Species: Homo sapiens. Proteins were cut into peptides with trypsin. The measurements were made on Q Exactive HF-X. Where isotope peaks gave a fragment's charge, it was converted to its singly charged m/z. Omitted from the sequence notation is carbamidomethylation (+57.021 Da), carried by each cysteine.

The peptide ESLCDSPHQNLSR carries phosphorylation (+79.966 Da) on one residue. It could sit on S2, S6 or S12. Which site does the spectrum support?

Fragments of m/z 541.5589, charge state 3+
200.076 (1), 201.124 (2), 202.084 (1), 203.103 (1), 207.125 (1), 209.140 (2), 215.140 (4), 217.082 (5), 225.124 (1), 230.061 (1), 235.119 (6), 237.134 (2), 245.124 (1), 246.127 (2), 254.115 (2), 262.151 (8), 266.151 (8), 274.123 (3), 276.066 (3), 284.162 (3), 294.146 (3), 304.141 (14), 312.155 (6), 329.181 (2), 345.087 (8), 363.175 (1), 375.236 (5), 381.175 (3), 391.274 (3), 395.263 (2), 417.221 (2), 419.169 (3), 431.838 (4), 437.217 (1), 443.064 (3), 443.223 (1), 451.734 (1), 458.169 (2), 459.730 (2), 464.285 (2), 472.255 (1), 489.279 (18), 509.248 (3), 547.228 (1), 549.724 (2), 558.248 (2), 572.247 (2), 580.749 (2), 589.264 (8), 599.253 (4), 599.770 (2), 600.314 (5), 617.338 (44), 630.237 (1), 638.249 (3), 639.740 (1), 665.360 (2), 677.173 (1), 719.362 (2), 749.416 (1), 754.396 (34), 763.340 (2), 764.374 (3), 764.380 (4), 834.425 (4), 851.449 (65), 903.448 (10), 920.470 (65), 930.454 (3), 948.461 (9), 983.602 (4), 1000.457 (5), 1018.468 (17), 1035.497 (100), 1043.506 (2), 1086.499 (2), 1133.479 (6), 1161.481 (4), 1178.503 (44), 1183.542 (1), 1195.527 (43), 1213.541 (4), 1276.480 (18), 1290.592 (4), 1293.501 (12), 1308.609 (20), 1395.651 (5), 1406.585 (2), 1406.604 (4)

The site is S6, and the peptide is written ESLCDS(ph)PHQNLSR. Placement on S6 fits b2+ at 217.082, y9+ at 1133.479 and y10+ at 1293.501; placement on S2 does not. The evidence from y5+ at 617.338, y6+ at 754.396 and y7+ at 851.449 fits S6 and not S12.

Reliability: confident, 99%
Identified fragments: 201.12 [internal SL], 207.13 [internal PH-CO], 217.08 [b2+], 235.12 [internal PH], 245.12 [y2-NH3+], 246.13 [internal LC-CO], 262.15 [y2+], 274.12 [internal LC], 276.07 [internal CD], 312.16 [b3-H2O+], 375.24 [y3+], 417.22 [y7-H2O++], 431.84 [y10+++], 443.06 [internal CDS(ph)], 443.22 [internal QNLS], 472.26 [y4-NH3+], 489.28 [y4+], 600.31 [y5-NH3+], 617.34 [y5+], 638.25 [y10-H2O++], 754.40 [y6+], 834.43 [y7-NH3+], 851.45 [y7+], 920.47 [y8-H3PO4+], 1035.50 [y9-H3PO4+], 1133.48 [y9+], 1195.53 [y10-H3PO4+], 1276.48 [y10-NH3+], 1293.50 [y10+], 1308.61 [y11-H3PO4+], 1395.65 [y12-H3PO4+], 1406.59 [y11+]